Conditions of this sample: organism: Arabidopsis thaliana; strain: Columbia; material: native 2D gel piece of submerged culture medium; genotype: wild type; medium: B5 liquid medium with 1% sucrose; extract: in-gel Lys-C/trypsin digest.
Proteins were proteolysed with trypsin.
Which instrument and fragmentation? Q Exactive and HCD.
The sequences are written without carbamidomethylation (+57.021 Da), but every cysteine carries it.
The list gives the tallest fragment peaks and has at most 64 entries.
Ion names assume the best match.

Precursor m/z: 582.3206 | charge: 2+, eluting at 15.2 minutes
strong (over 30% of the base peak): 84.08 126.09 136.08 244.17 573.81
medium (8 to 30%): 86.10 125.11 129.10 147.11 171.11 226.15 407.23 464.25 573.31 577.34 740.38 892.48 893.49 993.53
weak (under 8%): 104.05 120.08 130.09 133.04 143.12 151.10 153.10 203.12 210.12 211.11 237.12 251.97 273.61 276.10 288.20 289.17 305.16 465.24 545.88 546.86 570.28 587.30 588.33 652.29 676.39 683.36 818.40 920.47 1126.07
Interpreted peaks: 147.11 -> y1, 407.23 -> y3, 464.25 -> y4, 577.34 -> y5, 993.53 -> y9, 171.11 -> b2, 587.30 -> b6, 129.10 -> y1-H2O, 130.09 -> y1-NH3, 153.10 -> b2-H2O, 143.12 -> a2, 573.31 -> prec-H2O++, 573.81 -> prec-NH3++, 84.08 -> immonium K-NH3, 86.10 -> immonium L/I, 104.05 -> immonium M
Leading candidate: GLVTESIGLM[+15.9949]K 0.99
Modifications: oxidation on M10
Calculated monoisotopic mass: 1162.6268 Da
Intensity explained: 41%
From protein: Cytochrome P450 705A22 (CYP705A22, Q9LJY5)
Observed mass: 1162.627 Da